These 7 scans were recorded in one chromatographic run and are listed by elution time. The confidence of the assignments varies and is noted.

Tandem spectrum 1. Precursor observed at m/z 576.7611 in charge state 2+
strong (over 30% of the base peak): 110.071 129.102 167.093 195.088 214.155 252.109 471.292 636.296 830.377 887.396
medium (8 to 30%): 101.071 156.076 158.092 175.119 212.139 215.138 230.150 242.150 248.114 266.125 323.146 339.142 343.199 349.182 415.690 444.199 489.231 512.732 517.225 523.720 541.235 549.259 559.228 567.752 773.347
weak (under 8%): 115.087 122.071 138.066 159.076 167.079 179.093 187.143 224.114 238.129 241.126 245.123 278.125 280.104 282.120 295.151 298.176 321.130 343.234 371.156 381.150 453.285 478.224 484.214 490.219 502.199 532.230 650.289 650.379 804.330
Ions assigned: 175.119: y(1) +R | 349.182: y(3) +SS | 478.224: y(4) +E | 549.259: y(5) +A | 636.296: y(6) +S | 830.377: y(7) +H[+57.0215] | 415.690: y(7)^2+ | 887.396: y(8) +G | 444.199: y(8)^2+ | 512.732: y(9)^2+ +H | 541.235: y(10)^2+ +G | 266.125: b(3) +AGH | 323.146: b(4) +G | 517.225: b(5) +H[+57.0215] | 804.330: b(8) +SAE | 158.092: y(1)-NH3 | 245.123: y(2)-NH3 | 532.230: y(5)-NH3 | 248.114: b(3)-H2O | 101.071: a(2) | 238.129: a(3) | 295.151: a(4) | 489.231: a(5) | 567.752: precursor-H2O^2+ | 159.076: SA internal | 167.093: GH-CO internal | 195.088: GH internal | 224.114: GH[+57.0215]-CO internal | 252.109: GH[+57.0215] internal | 282.120: H[+57.0215]S internal | 321.130: GH[+57.0215]S-H2O internal | 339.142: GH[+57.0215]S internal | 110.071: H immonium
Leading candidate: AGHGH[+57.0215]SAESSR
Match confidence: 0.75
Other contenders: something unlisted - 0.25

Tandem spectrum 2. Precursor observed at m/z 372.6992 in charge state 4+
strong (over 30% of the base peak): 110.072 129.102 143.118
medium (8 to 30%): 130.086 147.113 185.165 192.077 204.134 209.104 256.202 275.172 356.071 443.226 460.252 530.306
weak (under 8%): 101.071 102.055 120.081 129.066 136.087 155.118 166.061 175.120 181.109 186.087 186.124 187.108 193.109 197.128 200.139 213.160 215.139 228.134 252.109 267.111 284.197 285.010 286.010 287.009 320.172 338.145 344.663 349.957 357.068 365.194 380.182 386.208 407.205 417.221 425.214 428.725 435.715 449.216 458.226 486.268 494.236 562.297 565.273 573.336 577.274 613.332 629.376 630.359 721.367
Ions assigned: 147.113: y(1) +K | 204.134: y(2) +G | 275.172: y(3) +A | 460.252: y(5) +GQ | 573.336: y(6) +I | 630.359: y(7) +G | 562.297: y(11)^2+ | 228.134: b(2) +[+57.0215]-VA | 365.194: b(3) +H | 494.236: b(4) +E | 721.367: b(6) +IN | 458.226: b(8)^2+ +HG | 130.086: y(1)-NH3 | 186.124: y(2)-H2O | 187.108: y(2)-NH3 | 443.226: y(5)-NH3 | 613.332: y(7)-NH3 | 449.216: b(8)-H2O^2+ | 129.102: a(1) | 200.139: a(2) | 129.066: AG internal | 181.109: AH-CO internal | 186.087: GQ internal | 209.104: AH internal | 252.109: NH internal | 267.111: HE internal | 338.145: AHE internal | 101.071: Q immonium | 102.055: E immonium | 110.072: H immonium
Leading candidate: [+57.0215]-VAHEINHGIGQAGK
Match confidence: 0.70
Other contenders: something unlisted - 0.30

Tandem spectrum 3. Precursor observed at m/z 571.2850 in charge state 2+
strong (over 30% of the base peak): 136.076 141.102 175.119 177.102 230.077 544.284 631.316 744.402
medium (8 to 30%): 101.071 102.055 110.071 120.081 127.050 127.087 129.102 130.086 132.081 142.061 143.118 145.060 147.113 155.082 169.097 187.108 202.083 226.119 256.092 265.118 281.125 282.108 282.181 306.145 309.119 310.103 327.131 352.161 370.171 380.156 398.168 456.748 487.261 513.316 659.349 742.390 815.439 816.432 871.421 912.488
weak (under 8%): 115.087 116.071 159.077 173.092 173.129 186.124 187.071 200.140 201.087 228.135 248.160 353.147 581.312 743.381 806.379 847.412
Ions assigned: 175.119: y(1) +R | 487.261: y(4) +PQS | 544.284: y(5) +G | 631.316: y(6) +S | 744.402: y(7) +L | 815.439: y(8) +A | 912.488: y(9) +P | 456.748: y(9)^2+ | 230.077: b(2) +[+57.0215]-DG | 327.131: b(3) +P | 398.168: b(4) +A | 309.119: b(3)-H2O | 380.156: b(4)-H2O | 145.060: a(1) | 202.083: a(2) | 370.171: a(4) | 226.119: GPA internal | 282.181: PAL internal | 101.071: Q immonium
Leading candidate: [+57.0215]-DGPALSGPQSR
Match confidence: 0.55
Other contenders: D[+57.0215]GPALSGPQSR - 0.10; something unlisted - 0.35
Too few site-determining ions to place the modification firmly.

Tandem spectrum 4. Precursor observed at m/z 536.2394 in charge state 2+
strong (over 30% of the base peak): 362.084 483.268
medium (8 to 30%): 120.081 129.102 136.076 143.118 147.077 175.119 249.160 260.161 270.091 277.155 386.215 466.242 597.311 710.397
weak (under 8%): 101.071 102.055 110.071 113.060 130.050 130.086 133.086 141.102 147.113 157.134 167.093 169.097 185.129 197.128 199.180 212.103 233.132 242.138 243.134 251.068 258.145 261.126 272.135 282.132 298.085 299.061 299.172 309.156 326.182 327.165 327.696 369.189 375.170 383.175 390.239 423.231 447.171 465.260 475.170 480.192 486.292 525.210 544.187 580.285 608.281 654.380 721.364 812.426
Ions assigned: 175.119: y(1) +R | 386.215: y(3) +PN | 483.268: y(4) +P | 242.138: y(4)^2+ | 597.311: y(5) +N | 710.397: y(6) +L | 362.084: b(3) +C[+39.9949]AM[+15.9949] | 475.170: b(4) +L | 272.135: y(2)-NH3 | 369.189: y(3)-NH3 | 465.260: y(4)-H2O | 466.242: y(4)-NH3 | 580.285: y(5)-NH3 | 298.085: b(3)-CH4SO | 525.210: b(5)-CH4SO | 447.171: a(4) | 212.103: NP internal | 233.132: M[+15.9949]L-CO internal | 261.126: M[+15.9949]L internal | 309.156: NPP internal | 375.170: M[+15.9949]LN internal
Leading candidate: C[+39.9949]AM[+15.9949]LNPPNR
Match confidence: 0.75
Other contenders: something unlisted - 0.25

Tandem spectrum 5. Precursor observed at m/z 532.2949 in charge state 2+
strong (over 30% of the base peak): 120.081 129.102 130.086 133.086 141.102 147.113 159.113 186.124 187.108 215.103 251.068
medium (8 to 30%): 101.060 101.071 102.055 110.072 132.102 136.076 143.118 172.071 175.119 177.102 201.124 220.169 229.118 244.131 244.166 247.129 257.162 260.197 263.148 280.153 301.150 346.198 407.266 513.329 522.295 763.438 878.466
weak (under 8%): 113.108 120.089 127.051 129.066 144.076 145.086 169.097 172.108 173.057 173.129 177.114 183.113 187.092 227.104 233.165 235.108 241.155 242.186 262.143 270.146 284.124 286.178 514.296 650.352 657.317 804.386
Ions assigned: 147.113: y(1) +K | 260.197: y(2) +L | 407.266: y(3) +F | 522.295: y(4) +D | 650.352: y(5) +Q | 763.438: y(6) +I | 173.057: b(1) +[+57.0215]-D | 301.150: b(2) +K | 657.317: b(5) +IQD | 804.386: b(6) +F | 129.102: y(1)-H2O | 130.086: y(1)-NH3 | 242.186: y(2)-H2O | 284.124: b(2)-NH3 | 101.071: Q immonium | 120.081: F immonium
Leading candidate: [+57.0215]-DKIQDFLK
Match confidence: 0.85
Other contenders: something unlisted - 0.15

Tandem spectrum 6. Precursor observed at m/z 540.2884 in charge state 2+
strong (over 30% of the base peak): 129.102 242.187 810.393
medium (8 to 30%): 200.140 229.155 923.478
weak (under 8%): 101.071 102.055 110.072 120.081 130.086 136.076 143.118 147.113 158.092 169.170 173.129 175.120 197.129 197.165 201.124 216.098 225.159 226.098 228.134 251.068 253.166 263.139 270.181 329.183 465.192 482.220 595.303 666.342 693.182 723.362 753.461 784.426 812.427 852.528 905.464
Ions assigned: 175.120: y(1) +R | 482.220: y(3) +C[+57.0215]F | 595.303: y(4) +L | 666.342: y(5) +A | 723.362: y(6) +G | 810.393: y(7) +S | 923.478: y(8) +L | 270.181: b(2) +[+57.0215]-VL | 905.464: b(8) | 158.092: y(1)-NH3 | 465.192: y(3)-NH3 | 129.102: a(1) | 242.187: a(2) | 173.129: LS-CO internal | 201.124: LS internal | 216.098: SGA internal | 329.183: LSGA internal | 120.081: F immonium
Leading candidate: [+57.0215]-VLSGALC[+57.0215]FR
Match confidence: 0.90

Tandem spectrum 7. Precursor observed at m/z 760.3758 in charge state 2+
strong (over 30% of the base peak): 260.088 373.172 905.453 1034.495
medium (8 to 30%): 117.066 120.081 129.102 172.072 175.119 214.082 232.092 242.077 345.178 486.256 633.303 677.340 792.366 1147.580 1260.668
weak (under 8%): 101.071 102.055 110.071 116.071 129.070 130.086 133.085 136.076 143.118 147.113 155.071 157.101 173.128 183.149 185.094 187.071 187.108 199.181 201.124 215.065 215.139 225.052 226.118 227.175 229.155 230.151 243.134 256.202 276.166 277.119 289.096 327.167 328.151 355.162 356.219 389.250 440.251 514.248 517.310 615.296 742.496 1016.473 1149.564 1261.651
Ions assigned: 175.119: y(1) +R | 276.166: y(2) +T | 389.250: y(3) +L | 517.310: y(4) +Q | 677.340: y(5) +C[+57.0215] | 792.366: y(6) +D | 905.453: y(7) +L | 1034.495: y(8) +E | 1147.580: y(9) +L | 1260.668: y(10) +L | 260.088: b(2) +[+57.0215]-SD | 373.172: b(3) +L | 486.256: b(4) +L | 615.296: b(5) +E | 242.077: b(2)-H2O | 355.162: b(3)-H2O | 117.066: a(1) | 232.092: a(2) | 345.178: a(3) | 199.181: LL-CO internal | 215.139: LT internal | 227.175: LL internal | 243.134: LE internal | 289.096: C[+57.0215]Q internal | 356.219: LLE internal | 101.071: Q immonium | 102.055: E immonium
Leading candidate: [+57.0215]-SDLLELDC[+57.0215]QLTR
Match confidence: 0.70
Other contenders: something unlisted - 0.30

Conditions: Sample origin: Homo sapiens. Sample conditions: material: skin stratum corneum (tape strip); clinical group: normal skin. The digestion used trypsin. The spectra come from Q Exactive, and fragmentation was by HCD.